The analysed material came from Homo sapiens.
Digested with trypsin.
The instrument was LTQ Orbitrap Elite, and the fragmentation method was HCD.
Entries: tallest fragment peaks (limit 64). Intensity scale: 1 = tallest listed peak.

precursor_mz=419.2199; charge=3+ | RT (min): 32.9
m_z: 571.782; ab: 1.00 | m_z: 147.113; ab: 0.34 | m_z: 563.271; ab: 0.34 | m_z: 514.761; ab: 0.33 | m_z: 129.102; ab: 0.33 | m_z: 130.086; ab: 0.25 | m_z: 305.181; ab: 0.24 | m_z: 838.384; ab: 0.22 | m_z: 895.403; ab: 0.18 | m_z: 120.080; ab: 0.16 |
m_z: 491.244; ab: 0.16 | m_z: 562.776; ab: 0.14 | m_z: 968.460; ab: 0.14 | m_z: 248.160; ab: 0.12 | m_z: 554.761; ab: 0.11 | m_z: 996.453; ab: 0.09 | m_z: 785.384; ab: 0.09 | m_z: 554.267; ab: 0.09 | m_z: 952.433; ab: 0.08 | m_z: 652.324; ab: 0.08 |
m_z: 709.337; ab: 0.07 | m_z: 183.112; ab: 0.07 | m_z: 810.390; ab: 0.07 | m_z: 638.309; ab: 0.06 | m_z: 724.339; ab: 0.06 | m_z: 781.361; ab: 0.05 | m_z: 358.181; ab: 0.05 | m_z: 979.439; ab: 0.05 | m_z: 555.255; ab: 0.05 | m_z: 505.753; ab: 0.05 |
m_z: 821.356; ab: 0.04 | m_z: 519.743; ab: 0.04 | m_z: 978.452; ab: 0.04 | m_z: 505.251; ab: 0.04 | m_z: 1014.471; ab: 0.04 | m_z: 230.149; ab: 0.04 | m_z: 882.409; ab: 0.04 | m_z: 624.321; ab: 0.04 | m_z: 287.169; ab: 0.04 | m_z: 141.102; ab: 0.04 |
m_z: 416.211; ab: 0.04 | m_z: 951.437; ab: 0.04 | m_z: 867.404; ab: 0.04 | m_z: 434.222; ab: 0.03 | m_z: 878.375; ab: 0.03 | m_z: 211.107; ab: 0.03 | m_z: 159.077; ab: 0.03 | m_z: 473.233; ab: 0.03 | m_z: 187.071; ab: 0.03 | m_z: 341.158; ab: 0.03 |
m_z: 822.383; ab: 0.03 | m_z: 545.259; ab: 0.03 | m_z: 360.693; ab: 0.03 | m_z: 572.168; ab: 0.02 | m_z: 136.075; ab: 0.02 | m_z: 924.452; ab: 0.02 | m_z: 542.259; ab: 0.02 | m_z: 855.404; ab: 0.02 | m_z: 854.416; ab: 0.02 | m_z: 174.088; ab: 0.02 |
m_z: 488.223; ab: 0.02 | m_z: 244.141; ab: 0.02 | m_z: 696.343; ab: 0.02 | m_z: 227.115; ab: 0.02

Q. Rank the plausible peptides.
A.
1. INSRFFGEGTK 99%

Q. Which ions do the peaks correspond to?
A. 147.113 [y1]; 248.160 [y2]; 305.181 [y3]; 434.222 [y4]; 491.244 [y5]; 638.309 [y6]; 785.384 [y7]; 514.761 [y9++]; 571.782 [y10++]; 129.102 [y1-H2O]; 130.086 [y1-NH3]; 230.149 [y2-H2O]; 416.211 [y4-H2O]; 473.233 [y5-H2O]; 924.452 [y8-NH3]; 505.753 [y9-H2O++]; 562.776 [y10-H2O++]; 563.271 [y10-NH3++]; 211.107 [b2-NH3]; 287.169 [a3]; 159.077 [int. GT]; 187.071 [int. GE]; 244.141 [int. SR]; 358.181 [int. NSR]; 505.251 [int. NSRF]; 120.080 [immonium F]

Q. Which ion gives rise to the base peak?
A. Peak m/z 571.782 -> y10++: the last 10 residues (NSRFFGEGTK), charge 2+.

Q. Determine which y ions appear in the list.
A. y1, y2, y3, y4, y5, y6, y7, y9 and y10.

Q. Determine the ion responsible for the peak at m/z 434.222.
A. At m/z 434.222 the ion is y4, which denotes the last 4 residues (EGTK), charge 1+.

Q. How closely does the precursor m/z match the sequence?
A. That is an error of +1.7 ppm, since the calculated m/z is 419.2192.